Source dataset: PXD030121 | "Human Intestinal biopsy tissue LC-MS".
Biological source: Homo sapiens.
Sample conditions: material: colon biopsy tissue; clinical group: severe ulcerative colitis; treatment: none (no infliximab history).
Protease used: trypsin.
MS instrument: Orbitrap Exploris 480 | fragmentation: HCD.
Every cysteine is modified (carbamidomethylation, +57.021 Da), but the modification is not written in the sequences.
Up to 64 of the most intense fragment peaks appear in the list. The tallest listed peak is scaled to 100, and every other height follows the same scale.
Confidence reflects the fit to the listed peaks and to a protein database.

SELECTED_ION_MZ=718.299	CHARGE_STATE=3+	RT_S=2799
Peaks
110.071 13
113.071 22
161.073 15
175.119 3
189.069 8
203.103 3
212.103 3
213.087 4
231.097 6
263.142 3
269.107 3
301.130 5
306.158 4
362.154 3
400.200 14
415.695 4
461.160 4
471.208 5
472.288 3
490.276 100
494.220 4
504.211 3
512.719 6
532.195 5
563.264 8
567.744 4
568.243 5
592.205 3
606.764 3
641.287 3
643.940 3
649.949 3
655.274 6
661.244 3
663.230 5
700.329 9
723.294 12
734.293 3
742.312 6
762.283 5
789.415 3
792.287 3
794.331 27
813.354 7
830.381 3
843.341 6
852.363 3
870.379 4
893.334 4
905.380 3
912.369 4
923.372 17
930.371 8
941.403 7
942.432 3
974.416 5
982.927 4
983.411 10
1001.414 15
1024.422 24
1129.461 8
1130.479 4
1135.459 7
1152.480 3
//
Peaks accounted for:
y(2) +ML 263.142
y(3) +H 400.200
y(4) +Y 563.264
y(5) +C 723.294
y(5)++ 362.154
y(6) +A 794.331
y(7) +E 923.372
y(8) +T 1024.422
y(8)++ 512.719
y(9) +Q 1152.480
y(17)++ 982.927
b(2) +GM 189.069
b(5) +PAH 494.220
b(6) +F 641.287
b(8) +SD 843.341
b(9) +S 930.371
b(10) +A 1001.414
b(11) +Q 1129.461
y(9)-NH3 1135.459
y(9)-H2O++ 567.744
b(9)-H2O 912.369
b(10)-H2O 983.411
b(12)-H2O++ 606.764
a(2) 161.073
internal-TE-CO 203.103
internal-TE-H2O 213.087
internal-TE 231.097
internal-HM 269.107
internal-YH 301.130
internal-PAH 306.158
internal-CYH 461.160
internal-ACYH 532.195
H immonium 110.071
y(9)-H2O++ 13C 568.243
Peptide: GMPAHFSDSAQTEACYHML (prob. 99%)
Theoretical neutral mass: 2151.8812 Da
Share of listed intensity explained: 52%
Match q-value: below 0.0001
Protein match: Fermitin family homolog 3 (FERMT3, Q86UX7)
Neutral mass: 2151.875 Da
Peptide ends: one end was not made by the enzyme
Order not fixed by the main ion series: G1-M2, P3-H5, S7-D8, M18-L19